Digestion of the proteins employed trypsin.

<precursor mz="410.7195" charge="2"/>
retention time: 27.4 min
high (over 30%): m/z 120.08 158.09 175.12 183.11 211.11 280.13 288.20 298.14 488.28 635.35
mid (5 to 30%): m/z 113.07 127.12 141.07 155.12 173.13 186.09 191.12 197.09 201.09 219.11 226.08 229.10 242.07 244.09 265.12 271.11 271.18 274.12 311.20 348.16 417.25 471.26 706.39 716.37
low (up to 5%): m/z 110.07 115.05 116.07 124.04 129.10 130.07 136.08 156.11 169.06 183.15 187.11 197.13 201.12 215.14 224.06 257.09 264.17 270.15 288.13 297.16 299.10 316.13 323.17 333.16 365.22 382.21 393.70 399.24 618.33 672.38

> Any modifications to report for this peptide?
No.

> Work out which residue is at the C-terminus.
Arginine, R.

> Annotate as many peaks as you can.
ion	m/z
imm(F)	120.08
a2	158.09
b2-17	169.06
y1	175.12
b2	186.09
y2-17	271.18
y2	288.20
b3-17	316.13
b3	333.16
int(FAE)	348.16
y3-18	399.24
y3	417.25
y4-17	471.26
y4	488.28
y5-17	618.33
y5	635.35
y6	706.39

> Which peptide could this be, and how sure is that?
{"NAFAELR": "99%"}

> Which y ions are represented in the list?
y1, y2, y3, y4, y5 and y6.

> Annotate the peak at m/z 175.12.
m/z 175.12 corresponds to y1, i.e. the last residue (R), charge 1+.

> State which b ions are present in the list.
b2 and b3.

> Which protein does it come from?
Krueppel homolog 2 (Kr-h2, Q9V447), residues 231 to 237.